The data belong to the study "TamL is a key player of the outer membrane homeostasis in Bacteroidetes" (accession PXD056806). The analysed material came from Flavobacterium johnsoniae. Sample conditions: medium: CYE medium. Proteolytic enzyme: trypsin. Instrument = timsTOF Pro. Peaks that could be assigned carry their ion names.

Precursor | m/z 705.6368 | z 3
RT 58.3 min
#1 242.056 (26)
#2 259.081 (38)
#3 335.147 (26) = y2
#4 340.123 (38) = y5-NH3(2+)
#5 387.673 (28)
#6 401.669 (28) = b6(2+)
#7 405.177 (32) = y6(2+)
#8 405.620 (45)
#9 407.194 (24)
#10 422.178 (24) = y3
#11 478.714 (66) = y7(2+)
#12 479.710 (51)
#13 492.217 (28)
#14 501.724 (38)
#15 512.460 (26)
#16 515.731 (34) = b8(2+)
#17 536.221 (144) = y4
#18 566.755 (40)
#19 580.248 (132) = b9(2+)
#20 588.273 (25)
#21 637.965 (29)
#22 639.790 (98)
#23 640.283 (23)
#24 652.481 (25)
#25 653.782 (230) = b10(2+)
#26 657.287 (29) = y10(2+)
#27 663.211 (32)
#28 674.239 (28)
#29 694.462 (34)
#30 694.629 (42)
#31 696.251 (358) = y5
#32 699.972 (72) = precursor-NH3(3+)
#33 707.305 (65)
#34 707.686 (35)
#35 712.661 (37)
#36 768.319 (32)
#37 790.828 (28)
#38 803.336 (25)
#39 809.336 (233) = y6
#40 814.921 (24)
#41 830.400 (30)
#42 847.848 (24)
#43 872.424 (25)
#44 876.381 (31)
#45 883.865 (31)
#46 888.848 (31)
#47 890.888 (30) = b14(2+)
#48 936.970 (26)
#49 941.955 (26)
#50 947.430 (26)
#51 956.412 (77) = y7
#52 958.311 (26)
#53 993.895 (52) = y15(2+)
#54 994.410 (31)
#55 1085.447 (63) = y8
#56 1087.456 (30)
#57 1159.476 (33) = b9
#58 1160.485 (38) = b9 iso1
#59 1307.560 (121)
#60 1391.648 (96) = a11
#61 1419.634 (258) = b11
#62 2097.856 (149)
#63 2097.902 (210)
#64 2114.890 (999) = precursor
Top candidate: KDEYHEVEEFIC[+57.0215]NSC[+57.0215]R, probability 98%
Mods: carbamidomethylation on C12 and carbamidomethylation on C15
Formula: C88H131N25O32S2
Bonds covered: 9 of 15
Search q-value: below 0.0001
Measured neutral mass: 2113.889 Da
Order not fixed by the main ion series: D2-E6, V7-E8, C15-R16